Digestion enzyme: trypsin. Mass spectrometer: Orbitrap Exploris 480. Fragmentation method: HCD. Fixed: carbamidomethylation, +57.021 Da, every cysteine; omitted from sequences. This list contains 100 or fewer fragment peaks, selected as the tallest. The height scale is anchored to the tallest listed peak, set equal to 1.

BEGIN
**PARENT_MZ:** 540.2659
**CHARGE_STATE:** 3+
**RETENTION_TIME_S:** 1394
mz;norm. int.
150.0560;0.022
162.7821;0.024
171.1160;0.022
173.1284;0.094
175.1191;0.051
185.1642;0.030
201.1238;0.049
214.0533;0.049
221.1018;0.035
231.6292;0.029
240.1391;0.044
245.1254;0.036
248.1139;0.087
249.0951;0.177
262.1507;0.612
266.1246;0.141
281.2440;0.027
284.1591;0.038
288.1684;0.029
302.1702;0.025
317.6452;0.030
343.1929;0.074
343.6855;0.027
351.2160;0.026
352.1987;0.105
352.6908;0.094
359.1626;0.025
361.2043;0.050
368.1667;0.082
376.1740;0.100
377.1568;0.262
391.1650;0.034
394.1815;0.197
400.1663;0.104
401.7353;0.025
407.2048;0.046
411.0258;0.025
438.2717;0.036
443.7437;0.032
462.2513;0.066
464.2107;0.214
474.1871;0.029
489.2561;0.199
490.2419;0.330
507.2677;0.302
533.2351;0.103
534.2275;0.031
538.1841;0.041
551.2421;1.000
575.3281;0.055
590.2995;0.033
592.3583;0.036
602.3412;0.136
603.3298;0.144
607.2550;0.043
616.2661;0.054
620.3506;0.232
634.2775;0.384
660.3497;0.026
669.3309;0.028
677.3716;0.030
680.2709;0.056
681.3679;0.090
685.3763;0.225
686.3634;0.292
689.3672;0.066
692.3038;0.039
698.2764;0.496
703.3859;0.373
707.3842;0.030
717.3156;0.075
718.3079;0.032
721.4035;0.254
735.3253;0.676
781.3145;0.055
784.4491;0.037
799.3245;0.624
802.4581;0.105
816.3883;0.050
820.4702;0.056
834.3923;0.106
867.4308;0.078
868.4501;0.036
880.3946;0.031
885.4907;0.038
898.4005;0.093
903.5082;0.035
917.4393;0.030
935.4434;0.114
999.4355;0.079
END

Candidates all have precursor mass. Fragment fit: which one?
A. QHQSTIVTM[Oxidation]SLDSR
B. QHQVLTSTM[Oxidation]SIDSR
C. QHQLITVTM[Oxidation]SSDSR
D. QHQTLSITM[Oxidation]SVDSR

Which one? C, QHQLITVTM[Oxidation]SSDSR. Matching b and y ions: 4 for A, 5 for B, 16 for C and 4 for D.

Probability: 0.99
Fragment ions: int TV-28 (173.1284), y(1) (175.1191), int TV (201.1238), y(2)-17 (245.1254), b(2)-18 (248.1139), b(2)-17 (249.0951), y(2) (262.1507), b(2) (266.1246), b(5)-17^2+ (302.1702), b(6)-18^2+ (352.1987), b(6)-17^2+ (352.6908), b(6)^2+ (361.2043), y(7)-64^2+ (368.1667), b(3)-18 (376.1740), b(3)-17 (377.1568), y(7)-18^2+ (391.1650), b(3) (394.1815), y(7)^2+ (400.1663), b(7)-18^2+ (401.7353), y(4) (464.2107), b(4)-18 (489.2561), b(4)-17 (490.2419), b(4) (507.2677), y(5)-18 (533.2351), y(5) (551.2421), a(5) (592.3583), b(5)-18 (602.3412), b(5)-17 (603.3298), b(5) (620.3506), y(6)-64 (634.2775), y(6)-18 (680.2709), y(6) (698.2764), b(6)-18 (703.3859), b(6) (721.4035), y(7)-64 (735.3253), y(7)-18 (781.3145), y(7) (799.3245), b(7)-18 (802.4581), b(7) (820.4702), y(8)-64 (834.3923), y(8) (898.4005), b(8)-18 (903.5082), y(9)-64 (935.4434), y(9) (999.4355)